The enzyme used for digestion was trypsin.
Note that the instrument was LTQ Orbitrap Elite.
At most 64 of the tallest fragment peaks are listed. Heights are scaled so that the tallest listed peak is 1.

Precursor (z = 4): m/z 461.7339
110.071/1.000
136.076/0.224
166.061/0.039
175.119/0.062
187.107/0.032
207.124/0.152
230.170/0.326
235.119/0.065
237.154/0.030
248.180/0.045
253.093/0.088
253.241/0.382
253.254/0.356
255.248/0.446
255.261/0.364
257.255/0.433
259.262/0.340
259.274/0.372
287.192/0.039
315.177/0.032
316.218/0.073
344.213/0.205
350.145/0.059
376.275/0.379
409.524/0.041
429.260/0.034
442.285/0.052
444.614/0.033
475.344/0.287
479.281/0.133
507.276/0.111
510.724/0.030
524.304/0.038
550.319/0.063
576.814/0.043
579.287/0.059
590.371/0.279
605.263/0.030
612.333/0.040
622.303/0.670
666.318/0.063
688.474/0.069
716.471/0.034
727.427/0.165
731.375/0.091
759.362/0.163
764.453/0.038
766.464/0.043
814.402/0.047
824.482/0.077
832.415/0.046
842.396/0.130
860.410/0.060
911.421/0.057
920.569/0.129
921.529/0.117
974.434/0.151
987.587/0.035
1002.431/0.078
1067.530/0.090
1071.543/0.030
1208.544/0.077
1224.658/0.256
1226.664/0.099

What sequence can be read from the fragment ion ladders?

Precursor neutral mass is 1842.906 Da (m/z 461.7339, charge state 4+).

Reading the y ions from the C-terminus, with water plus a proton (19.018) as the start:
y1 376.275: +357.257 = K(+229.16)
y2 475.344: +99.069 = V
y3 590.371: +115.027 = D
y4 727.427: +137.056 = H
y5 824.482: +97.055 = P
What remains between the final y ion and the whole peptide (MH+)? 1019.43 = a stretch of undetermined residues

b series | from N-terminus | start H+ (1.007):
b1 287.192: +286.185 = G with the terminal +229.16
b2 344.213: +57.021 = G
b3 507.276: +163.063 = Y
b4 622.303: +115.027 = D
b5 759.362: +137.059 = H
b6 860.410: +101.048 = T

Given the precursor mass, the b ion at 860.410 and the y ion at 824.482 break bonds that are 160.03 apart: C(+57.02)

Spectrum assigned to [+229.1629]-GGYDHTC[+57.0215]PHDVK[+229.1629] (calc. 1842.909 Da).

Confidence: 0.99
Assigned peaks:
ion	m/z
y1	376.275
y2	475.344
y3	590.371
y4	727.427
y5	824.482
b1	287.192
b2	344.213
b3	507.276
b4	622.303
b5	759.362
b6	860.410
b7 2+	510.724
b6-H2O	842.396
b7-H2O	1002.431
a2	316.218
a3	479.281
a6	832.415
internal PH-CO	207.124
internal PH	235.119
internal DH	253.093
internal PHD	350.145
imm(H)	110.071
imm(Y)	136.076
whole tag	230.170